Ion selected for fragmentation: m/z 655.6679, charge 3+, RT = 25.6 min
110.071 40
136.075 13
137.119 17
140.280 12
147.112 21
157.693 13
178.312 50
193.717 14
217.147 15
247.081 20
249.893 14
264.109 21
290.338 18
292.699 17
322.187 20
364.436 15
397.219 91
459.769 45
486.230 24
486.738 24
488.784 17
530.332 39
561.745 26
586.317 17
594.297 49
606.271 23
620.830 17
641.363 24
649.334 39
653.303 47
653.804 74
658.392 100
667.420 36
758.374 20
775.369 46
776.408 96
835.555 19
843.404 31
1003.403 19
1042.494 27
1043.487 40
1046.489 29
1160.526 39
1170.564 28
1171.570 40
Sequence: LAHQTYEQAQHQAVNVK
Probability: 99%
Alternatives: none in contention
Mods: none; Molecular formula: C85H133N27O27; Calculated monoisotopic mass: 1963.9864 Da; Precursor mass error: -2.3 ppm; Share of listed intensity explained: 33%; Backbone bonds with an ion: 10 of 16; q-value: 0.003
Assignments:
| m/z | ion |
|---|---|
| 658.392 | y6+ |
| 594.297 | y15+++ |
| 110.071 | imm H |
| 1171.570 | b10+ iso1 |
| 530.332 | y5+ |
| 843.404 | b7+ |
| 1170.564 | b10+ |
| 1042.494 | b9+ |
| 486.230 | b8++ |
| 641.363 | y6-NH3+ |
| 147.112 | y1+ |
| 758.374 | y13++ |
| 322.187 | b3+ |
| 136.075 | imm Y |

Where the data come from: Species in the dataset: Yarrowia lipolytica and Rhodotorula toruloides. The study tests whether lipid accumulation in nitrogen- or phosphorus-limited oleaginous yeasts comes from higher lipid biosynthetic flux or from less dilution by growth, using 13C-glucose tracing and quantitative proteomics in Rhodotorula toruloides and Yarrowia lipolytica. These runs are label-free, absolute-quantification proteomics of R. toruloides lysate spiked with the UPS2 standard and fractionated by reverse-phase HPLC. The sample: strain: IFO0880; material: cells; method: label-free data-dependent acquisition, Orbitrap Fusion Lumos. The digestion used trypsin. Fragmentation method: HCD.